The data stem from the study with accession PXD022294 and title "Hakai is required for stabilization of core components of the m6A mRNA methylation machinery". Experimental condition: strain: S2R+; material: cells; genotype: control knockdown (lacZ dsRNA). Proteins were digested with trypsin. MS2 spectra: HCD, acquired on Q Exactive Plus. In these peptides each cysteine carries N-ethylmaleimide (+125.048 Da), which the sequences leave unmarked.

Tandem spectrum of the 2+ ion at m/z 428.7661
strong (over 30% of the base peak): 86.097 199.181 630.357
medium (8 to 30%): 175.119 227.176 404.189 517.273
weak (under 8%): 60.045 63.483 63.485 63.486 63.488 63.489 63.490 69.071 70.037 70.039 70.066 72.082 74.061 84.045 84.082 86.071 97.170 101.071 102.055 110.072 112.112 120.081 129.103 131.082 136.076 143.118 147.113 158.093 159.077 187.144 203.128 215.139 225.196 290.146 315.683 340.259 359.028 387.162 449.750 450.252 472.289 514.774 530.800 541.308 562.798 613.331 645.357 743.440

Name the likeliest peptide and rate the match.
{"LIILNDR": "secure, 98%"}

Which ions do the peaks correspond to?
imm L/I (86.097), a2 (199.181), y5 (630.357), b2 (227.176), y4 (517.273), y1 (175.119), y3 (404.189), y6 (743.440), y5++ (315.683), y3-NH3 (387.162), y2 (290.146), b3 (340.259), y5-NH3 (613.331), y1-NH3 (158.093)

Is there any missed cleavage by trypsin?
No, none.

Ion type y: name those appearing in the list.
y1, y2, y3, y4, y5 and y6.